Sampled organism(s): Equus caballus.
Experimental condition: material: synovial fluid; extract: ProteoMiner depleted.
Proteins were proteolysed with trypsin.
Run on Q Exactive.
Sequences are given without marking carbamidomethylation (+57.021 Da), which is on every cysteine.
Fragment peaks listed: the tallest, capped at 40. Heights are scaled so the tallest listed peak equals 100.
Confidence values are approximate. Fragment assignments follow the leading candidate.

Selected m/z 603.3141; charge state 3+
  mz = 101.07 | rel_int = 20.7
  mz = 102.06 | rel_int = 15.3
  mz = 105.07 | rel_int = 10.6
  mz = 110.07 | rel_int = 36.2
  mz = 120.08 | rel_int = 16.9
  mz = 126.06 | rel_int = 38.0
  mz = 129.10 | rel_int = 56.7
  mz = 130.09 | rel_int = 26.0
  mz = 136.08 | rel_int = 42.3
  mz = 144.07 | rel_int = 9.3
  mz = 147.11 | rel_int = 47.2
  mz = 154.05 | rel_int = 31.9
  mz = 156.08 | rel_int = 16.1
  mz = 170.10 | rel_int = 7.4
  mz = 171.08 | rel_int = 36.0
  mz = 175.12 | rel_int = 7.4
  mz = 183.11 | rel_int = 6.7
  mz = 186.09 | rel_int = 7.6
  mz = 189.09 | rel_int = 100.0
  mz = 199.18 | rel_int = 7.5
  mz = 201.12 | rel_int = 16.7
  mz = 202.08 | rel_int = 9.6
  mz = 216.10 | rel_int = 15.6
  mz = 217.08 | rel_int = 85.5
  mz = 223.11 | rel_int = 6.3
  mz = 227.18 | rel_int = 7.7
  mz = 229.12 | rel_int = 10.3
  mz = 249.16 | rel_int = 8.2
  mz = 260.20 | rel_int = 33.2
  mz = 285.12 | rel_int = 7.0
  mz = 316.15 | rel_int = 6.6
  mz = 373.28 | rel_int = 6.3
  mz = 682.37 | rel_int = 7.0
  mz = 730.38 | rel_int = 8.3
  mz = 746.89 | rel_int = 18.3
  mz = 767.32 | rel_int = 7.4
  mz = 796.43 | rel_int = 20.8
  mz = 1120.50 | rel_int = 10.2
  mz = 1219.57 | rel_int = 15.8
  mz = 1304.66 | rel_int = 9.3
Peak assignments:
147.11 → y1+ +K
260.20 → y2+ +L
373.28 → y3+ +I
682.37 → y11++
746.89 → y12++ +E
796.43 → y13++ +V
217.08 → b2+ +SE
316.15 → b3+ +V
129.10 → y1-H2O+
130.09 → y1-NH3+
189.09 → a2+
199.18 → int. IL-CO
201.12 → int. EV-CO
216.10 → int. SQ
227.18 → int. IL
229.12 → int. EV
101.07 → imm(Q)
102.06 → imm(E)
120.08 → imm(F)
Best match: SEVEQQRDFTSQILK (confidence 0.90)
Mods: none
Molecular formula: C77H126N22O28
Monoisotopic mass: 1806.9112 Da
Mass error: +5.1 ppm
Explained intensity: 61%
Backbone bonds with an ion: 6 of 14
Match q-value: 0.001
Source protein: Niban apoptosis regulator 1 (NIBAN1, A0A9L0THA7)
Protein positions: 46-60
Taxon: Equus caballus
Neutral mass: 1806.920 Da